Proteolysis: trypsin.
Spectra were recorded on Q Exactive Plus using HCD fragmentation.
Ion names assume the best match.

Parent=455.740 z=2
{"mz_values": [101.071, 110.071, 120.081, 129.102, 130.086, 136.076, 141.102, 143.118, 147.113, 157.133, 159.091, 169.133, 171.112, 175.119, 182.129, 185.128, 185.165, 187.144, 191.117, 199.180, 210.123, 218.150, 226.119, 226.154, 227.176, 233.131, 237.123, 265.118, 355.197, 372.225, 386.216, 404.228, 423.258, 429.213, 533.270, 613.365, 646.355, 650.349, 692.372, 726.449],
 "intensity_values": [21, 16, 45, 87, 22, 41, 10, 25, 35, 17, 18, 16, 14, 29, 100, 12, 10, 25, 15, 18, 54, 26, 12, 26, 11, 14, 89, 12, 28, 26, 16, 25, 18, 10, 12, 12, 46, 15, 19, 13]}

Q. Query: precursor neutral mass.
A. A neutral mass of 909.465 Da follows from (m/z − 1.00728) × 2.

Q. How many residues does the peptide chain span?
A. It contains 7 residues.

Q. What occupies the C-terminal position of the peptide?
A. Lysine [K].

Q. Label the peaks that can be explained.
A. 147.11 [y1+ +K] | 218.15 [y2+ +A] | 404.23 [y3+ +W] | 533.27 [y4+ +E] | 646.36 [y5+ +L] | 265.12 [b2+ +TY] | 129.10 [y1-H2O+] | 130.09 [y1-NH3+] | 386.22 [y3-H2O+] | 237.12 [a2+] | 429.21 [int. LEW] | 136.08 [immonium Y] | 159.09 [immonium W]

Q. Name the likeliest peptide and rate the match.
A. TYLEWAK
Reliability: secure

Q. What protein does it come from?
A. Ribosomal RNA large subunit methyltransferase K/L (rlmL, Q9KRZ5), residues 577 to 583.

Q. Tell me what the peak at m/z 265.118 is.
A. m/z 265.118 is identified as b2+, representing the first 2 residues (TY), charge 1+.

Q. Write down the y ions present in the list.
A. y1, y2, y3, y4 and y5.

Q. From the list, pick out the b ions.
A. b2.